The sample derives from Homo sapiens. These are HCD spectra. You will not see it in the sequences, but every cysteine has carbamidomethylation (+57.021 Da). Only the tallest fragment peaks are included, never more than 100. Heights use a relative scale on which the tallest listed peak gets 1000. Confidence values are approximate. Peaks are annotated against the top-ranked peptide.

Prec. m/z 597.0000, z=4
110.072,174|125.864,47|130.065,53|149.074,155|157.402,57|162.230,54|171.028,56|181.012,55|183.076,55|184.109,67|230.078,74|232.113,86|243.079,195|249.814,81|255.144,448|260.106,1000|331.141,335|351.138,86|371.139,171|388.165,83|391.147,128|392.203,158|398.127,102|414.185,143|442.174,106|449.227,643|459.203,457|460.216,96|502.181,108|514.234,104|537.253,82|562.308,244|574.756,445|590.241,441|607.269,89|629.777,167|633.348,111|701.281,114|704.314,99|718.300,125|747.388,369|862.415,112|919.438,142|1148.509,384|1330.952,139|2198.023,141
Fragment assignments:
Imm-H 110.07
internal-GGD 230.08
a2 232.11
b2-NH3 243.08
y2 255.14
b2 260.11
b3 331.14
internal-QMQ 388.17
internal-MQM 391.15
y3 392.20
b4-NH3 442.17
y4 449.23
b4 459.20
y10^2+ 460.22
y5 562.31
y13^2+ 574.76
b5 590.24
y14-H2O^2+ 629.78
y6 633.35
b6-NH3 701.28
y15^2+ 704.31
b6 718.30
y8 747.39
y9 862.42
y10 919.44
y13 1148.51
Shortlist:
1. MQAQMQMQ(+0.98)MQGGDGDGGALGHHV (0.70)
2. MQAQMQMQMQ(+0.98)GGDGDGGALGHHV (0.20)
Protein match: Septin-2 (SEPTIN2, Q15019) | Protein positions: 339-361 | Protein's organism: Homo sapiens | Observed mass: 2383.971 Da